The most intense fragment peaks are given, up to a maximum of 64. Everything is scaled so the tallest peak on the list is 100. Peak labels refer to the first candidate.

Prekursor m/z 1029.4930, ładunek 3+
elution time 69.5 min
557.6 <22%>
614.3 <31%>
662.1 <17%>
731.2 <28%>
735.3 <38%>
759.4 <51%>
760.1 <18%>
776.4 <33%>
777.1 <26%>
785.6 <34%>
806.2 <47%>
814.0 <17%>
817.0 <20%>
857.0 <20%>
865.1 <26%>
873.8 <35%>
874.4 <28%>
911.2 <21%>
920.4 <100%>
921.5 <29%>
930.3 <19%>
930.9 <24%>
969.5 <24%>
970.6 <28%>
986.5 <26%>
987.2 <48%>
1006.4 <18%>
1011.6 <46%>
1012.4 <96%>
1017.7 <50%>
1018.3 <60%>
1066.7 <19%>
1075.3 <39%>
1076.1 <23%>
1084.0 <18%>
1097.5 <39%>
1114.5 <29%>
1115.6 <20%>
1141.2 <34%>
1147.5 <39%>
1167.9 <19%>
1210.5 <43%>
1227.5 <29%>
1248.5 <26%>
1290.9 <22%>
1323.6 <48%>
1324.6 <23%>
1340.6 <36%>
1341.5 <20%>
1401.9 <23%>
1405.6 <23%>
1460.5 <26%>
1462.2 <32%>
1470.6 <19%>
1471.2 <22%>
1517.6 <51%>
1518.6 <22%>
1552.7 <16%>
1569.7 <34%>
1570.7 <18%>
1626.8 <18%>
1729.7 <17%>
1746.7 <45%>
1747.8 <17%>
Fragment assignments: {"735.3": "y6", "806.2": "y7 +A", "920.4": "y8 +N", "1147.5": "y10 +NL", "1248.5": "y11 +T", "1460.5": "y13 +PD", "1517.6": "y14 +G", "759.4": "y14^2+", "817.0": "y15^2+ +D", "1746.7": "y16 +N", "873.8": "y16^2+", "930.3": "y17^2+ +I", "987.2": "y18^2+ +L", "1401.9": "y27^2+", "986.5": "b9", "1114.5": "b11 +GA", "557.6": "b11^2+", "1227.5": "b12 +L", "1340.6": "b13 +I", "1569.7": "b15 +ND", "785.6": "b15^2+", "1626.8": "b16 +G", "814.0": "b16^2+", "970.6": "b19^2+ +PDT", "1084.0": "b21^2+ +NL", "1141.2": "b22^2+ +N", "1290.9": "b25^2+ +ANN", "1405.6": "b27^2+ +TQ", "1470.6": "b28^2+ +M", "1729.7": "y16-NH3", "1210.5": "b12-NH3", "1552.7": "b15-NH3", "776.4": "b15-H2O^2+", "614.3": "b12^2+ or b5", "921.5": "y8 M+1", "1341.5": "b13 M+1", "1518.6": "y14 M+1", "1570.7": "b15 M+1", "1747.8": "y16 M+1"}
Assignment: QRPMTTAAEGALINDGPDTNLNANNTQMK
Confidence: 99%
Other possibilities: none
Calculated monoisotopic mass: 3085.4557 Da
Protein match: Glycolytic genes transcriptional activator GCR2 (GCR2, Q01722)
Taxon: Saccharomyces cerevisiae
Precursor neutral mass: 3085.457 Da

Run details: The sample material stems from Saccharomyces cerevisiae. Recorded for this sample: material: daughter cells; treatment: alpha-factor synchronization; time: one cell cycle after G1 release; fraction: fraction 5. Proteins were subjected to digestion with trypsin. Tandem mass spectra were obtained on LTQ Orbitrap. The fragment scans are low resolution (about ±0.5 m/z).